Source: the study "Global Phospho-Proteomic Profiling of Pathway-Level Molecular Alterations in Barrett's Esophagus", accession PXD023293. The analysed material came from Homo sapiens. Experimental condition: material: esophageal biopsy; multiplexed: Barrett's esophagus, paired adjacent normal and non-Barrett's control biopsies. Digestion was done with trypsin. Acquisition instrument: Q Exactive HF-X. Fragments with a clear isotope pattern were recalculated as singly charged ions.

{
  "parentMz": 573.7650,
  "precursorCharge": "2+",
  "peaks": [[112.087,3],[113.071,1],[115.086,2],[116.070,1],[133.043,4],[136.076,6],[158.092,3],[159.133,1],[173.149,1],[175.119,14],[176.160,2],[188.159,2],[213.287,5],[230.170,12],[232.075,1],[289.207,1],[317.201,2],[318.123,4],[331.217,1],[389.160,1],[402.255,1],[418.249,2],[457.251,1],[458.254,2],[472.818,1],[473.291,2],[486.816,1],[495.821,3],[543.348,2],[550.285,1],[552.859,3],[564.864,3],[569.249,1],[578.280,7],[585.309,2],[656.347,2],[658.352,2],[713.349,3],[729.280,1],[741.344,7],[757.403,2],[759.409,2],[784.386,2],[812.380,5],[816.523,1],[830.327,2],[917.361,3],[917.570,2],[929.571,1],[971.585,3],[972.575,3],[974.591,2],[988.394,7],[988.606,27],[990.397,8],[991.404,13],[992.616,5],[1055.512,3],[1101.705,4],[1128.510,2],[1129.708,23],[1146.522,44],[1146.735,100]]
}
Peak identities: 175.119 is y(1), 569.249 is y(4), 729.280 is y(5), 830.327 is y(6), 317.201 is b(1), 418.249 is b(2), 578.280 is b(3), 741.344 is b(4), 812.380 is b(5), 158.092 is y(1)-17, 318.123 is y(2)-17, 389.160 is y(3)-17, 289.207 is a(1), 550.285 is a(3), 713.349 is a(4), 784.386 is a(5), 1146.522 is parent, 112.087 is immonium R-17, 133.043 is immonium C(cam), 136.076 is immonium Y, 230.170 is tag ion
Sequence: (+229.16)-STC(+57.02)YAC(+57.02)R [high, 99%]
Elemental formula: C43[13C]4H76N13[15N]O15S2 | Backbone bonds with an ion: 6 of 6 | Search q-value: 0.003 | Protein match: Phospholipid-transporting ATPase IG (ATP11C, Q8NB49) | Precursor neutral mass: 1145.515 Da | Stretches of unproven order: none